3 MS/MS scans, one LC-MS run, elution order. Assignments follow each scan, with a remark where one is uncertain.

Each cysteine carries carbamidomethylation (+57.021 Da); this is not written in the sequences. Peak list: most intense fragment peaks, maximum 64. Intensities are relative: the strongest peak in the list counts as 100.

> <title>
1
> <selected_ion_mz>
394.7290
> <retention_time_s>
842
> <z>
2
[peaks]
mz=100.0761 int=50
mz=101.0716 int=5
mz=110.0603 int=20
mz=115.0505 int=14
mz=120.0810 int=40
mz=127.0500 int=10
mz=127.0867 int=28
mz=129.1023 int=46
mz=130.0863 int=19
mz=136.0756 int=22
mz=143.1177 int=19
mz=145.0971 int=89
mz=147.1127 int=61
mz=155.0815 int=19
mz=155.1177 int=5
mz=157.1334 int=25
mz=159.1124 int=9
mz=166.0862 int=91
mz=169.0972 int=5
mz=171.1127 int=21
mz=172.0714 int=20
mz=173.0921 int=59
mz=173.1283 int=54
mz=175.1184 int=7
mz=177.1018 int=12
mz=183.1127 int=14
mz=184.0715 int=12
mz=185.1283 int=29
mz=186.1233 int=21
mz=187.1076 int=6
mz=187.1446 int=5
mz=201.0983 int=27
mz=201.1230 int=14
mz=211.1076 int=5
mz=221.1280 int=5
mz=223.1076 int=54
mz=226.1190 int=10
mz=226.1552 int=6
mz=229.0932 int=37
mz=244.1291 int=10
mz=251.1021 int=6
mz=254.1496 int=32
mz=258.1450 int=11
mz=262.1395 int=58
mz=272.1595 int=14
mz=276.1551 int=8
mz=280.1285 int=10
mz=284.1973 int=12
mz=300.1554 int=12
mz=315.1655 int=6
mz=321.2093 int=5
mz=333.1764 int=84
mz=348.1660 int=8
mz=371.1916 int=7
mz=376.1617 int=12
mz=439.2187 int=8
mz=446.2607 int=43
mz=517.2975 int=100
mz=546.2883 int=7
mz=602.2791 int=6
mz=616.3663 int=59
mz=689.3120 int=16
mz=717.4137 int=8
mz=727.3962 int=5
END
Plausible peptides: none found

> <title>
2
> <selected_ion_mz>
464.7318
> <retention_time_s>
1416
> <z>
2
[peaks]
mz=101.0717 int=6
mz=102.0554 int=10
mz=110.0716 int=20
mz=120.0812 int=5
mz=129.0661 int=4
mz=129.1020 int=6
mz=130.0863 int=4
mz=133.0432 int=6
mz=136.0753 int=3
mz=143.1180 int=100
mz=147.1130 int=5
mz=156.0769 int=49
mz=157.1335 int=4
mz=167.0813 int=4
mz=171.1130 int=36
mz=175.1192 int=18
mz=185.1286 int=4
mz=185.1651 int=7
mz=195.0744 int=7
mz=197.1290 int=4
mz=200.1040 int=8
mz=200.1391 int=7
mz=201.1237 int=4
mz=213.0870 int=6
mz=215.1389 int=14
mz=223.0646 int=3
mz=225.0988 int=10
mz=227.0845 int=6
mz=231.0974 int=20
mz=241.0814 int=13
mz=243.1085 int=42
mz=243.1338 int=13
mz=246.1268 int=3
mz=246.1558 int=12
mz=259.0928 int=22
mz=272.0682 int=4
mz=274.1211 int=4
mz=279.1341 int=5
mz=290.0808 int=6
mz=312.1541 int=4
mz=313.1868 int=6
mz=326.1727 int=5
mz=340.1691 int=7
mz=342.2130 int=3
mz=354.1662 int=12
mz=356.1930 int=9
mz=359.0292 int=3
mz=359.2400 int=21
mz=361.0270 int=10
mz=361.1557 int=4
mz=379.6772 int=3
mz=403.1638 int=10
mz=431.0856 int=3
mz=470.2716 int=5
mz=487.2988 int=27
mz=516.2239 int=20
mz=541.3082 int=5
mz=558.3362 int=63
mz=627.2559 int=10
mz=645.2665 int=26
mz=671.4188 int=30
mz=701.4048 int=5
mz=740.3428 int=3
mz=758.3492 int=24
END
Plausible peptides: not identified

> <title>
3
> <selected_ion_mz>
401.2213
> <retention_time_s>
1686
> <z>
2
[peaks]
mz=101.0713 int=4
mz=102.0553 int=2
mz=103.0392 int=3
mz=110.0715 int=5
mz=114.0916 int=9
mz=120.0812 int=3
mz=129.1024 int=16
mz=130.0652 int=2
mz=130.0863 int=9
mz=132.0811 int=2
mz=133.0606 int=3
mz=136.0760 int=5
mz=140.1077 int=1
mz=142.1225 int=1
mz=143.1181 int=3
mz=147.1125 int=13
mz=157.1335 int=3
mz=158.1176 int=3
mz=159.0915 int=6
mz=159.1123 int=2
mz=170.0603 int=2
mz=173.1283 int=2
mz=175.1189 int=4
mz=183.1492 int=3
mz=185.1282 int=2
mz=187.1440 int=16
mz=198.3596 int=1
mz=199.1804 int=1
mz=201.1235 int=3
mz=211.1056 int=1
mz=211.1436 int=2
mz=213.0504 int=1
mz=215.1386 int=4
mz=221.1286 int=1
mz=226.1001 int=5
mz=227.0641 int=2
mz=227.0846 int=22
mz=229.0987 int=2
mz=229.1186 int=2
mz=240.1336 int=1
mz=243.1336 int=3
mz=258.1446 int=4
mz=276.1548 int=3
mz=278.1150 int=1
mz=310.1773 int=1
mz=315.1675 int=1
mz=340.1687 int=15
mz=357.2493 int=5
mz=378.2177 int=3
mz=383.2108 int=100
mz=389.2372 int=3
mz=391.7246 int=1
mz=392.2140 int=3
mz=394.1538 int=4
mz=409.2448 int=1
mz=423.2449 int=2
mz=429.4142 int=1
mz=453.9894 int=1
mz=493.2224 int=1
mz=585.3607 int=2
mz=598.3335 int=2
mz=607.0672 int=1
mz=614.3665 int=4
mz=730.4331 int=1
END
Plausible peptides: no peptide assigned

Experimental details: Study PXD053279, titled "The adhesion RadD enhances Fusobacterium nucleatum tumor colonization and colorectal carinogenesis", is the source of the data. Organism(s): Homo sapiens. Surface biotinylated F. nucleatum membrane proteins were bound to streptavidin agarose and incubated with HCT116 membrane proteins. Eluates were reduced, alkylated and trypsin digested, then analysed on a Q Exactive HF. Sample conditions: strain: HCT116 (prey membrane proteins); material: streptavidin pull-down eluate; genotype: wild type F. nucleatum bait; treatment: bait: biotinylated F. nucleatum membrane proteins. Enzymatic digestion was performed using trypsin. Acquisition details: instrument Q Exactive HF, fragmentation HCD.